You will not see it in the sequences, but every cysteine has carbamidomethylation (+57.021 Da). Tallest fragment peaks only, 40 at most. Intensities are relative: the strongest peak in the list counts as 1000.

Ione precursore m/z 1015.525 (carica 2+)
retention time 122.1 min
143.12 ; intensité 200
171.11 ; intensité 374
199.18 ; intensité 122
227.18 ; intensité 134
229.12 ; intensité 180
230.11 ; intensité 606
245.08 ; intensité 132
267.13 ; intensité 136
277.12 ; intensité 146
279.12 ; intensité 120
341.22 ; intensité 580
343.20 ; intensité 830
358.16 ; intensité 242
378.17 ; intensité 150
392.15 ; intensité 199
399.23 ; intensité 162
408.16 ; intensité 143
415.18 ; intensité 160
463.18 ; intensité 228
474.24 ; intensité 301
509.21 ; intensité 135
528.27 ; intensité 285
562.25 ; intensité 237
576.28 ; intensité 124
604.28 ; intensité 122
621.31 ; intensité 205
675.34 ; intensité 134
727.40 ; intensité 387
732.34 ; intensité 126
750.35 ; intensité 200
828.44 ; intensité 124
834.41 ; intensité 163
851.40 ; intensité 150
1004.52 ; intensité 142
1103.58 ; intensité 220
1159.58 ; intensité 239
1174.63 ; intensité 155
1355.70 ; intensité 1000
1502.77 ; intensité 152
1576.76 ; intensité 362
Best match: IINLPVEEMYTPPMNIR, 0.90
Chemical formula: C91H148N22O26S2; Share of listed intensity explained: 17%; From protein: C2 domain-containing protein (NEMVEDRAFT_v1g98802, A7RZG6); Organism: Nematostella vectensis; Precursor neutral mass: 2029.035 Da; Order not fixed by the main ion series: P5-Y10, P12-R17
Assigned peaks: y6 at 727.40, y7 at 828.44, y13 at 1576.76, b2 at 227.18, b3 at 341.22, a2 at 199.18

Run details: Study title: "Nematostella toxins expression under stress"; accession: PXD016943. organism=Nematostella vectensis. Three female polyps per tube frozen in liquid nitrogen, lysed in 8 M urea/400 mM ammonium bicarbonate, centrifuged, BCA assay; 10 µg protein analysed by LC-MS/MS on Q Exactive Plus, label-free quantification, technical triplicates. Sample conditions: material: whole polyps (3 females pooled); strain: North Carolina population; treatment: control (20 °C, normal conditions). Proteolysis: trypsin. Note that fragmentation was by HCD.